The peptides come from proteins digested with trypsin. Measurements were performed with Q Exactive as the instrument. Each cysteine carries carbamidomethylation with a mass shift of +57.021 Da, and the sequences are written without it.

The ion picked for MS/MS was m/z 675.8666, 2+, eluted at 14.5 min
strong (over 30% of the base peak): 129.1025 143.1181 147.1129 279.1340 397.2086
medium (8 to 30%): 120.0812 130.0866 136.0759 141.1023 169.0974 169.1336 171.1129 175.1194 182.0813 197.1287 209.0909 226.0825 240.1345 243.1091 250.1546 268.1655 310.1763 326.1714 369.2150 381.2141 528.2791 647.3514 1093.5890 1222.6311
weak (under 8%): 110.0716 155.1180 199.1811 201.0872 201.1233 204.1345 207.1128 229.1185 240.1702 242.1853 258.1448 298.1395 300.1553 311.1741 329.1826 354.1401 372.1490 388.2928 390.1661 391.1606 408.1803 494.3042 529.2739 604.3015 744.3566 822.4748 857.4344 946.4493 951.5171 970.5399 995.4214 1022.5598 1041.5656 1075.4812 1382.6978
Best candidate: KEAAENTLLAYK, secure, 99%
Modified residues: none; Precursor error: -0.3 ppm; Bond coverage: 10 of 11; Order not fixed by the main ion series: N6-T7
Interpreted peaks:
ion	m/z
y1-H2O+	129.1025
y1-NH3+	130.0866
Imm-Y	136.0759
y1+	147.1129
b2-H2O+	240.1345
b2+	258.1448
y2+	310.1763
b3-H2O+	311.1741
b3+	329.1826
y3+	381.2141
y4+	494.3042
b7+	744.3566
y7+	822.4748
b8+	857.4344
y8+	951.5171
y9+	1022.5598
b10+	1041.5656
y10+	1093.5890
y11+	1222.6311